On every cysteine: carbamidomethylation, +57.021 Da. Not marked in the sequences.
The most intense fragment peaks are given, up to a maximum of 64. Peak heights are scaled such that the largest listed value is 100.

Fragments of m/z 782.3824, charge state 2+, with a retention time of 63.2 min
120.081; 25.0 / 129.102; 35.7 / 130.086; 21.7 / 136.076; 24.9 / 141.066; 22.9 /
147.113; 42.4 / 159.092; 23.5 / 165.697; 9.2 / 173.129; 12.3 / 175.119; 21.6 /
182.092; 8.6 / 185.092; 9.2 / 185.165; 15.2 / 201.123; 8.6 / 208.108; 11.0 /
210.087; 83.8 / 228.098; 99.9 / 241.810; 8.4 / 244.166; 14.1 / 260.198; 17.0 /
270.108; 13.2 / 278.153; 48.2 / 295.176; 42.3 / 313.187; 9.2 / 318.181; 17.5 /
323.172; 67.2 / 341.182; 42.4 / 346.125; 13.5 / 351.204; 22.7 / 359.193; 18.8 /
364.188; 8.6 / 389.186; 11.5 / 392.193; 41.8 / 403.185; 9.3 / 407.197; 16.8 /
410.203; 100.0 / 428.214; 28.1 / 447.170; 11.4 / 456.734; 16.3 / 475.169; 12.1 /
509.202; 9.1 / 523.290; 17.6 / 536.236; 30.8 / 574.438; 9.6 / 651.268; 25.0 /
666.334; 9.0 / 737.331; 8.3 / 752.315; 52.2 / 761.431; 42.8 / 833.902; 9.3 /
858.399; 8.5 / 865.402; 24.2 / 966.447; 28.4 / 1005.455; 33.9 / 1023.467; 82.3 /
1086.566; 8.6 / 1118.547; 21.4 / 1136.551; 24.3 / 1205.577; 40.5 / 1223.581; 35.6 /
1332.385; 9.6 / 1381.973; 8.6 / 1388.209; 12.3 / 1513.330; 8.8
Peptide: (carb)-PSLSLGTITDEEMK
Assignment confidence: 99%
Modified residues: carbamylation on the N-terminus
Formula: C65H110N16O26S
Theoretical neutral mass: 1562.7498 Da
Precursor mass error: +0.3 ppm
Share of listed intensity explained: 68%
Backbone bonds with an ion: 13 of 13
From protein: Nuclear mitotic apparatus protein 1 (NUMA1, Q14980)
Organism: Homo sapiens
Residues whose order the peaks leave open: none
Assigned peaks: 129.102 y(1)-H2O; 130.086 y(1)-NH3; 141.066 b(1); 147.113 y(1); 173.129 internal SL-CO; 201.123 internal SL; 210.087 b(2)-H2O; 228.098 b(2); 278.153 y(2); 313.187 a(3); 323.172 b(3)-H2O; 341.182 b(3); 346.125 internal TDE; 359.193 internal SLGT; 389.186 y(3)-H2O; 407.197 y(3); 410.203 b(4)-H2O; 428.214 b(4); 475.169 internal TDEE; 523.290 b(5)-H2O; 536.236 y(4); 651.268 y(5); 752.315 y(6); 865.402 y(7); 966.447 y(8); 1005.455 y(9)-H2O; 1023.467 y(9); 1118.547 y(10)-H2O; 1136.551 y(10); 1205.577 y(11)-H2O; 1223.581 y(11)

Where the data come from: Organism(s): Homo sapiens. The sample: clinical group: histologically normal; time: adult; material: CD4+ T cells; extract: basic reversed-phase peptide fractionation; method: basic reversed-phase fractionation, LTQ Orbitrap Elite; fraction: 04. Proteins were subjected to digestion with trypsin. Peptide fragmentation: HCD.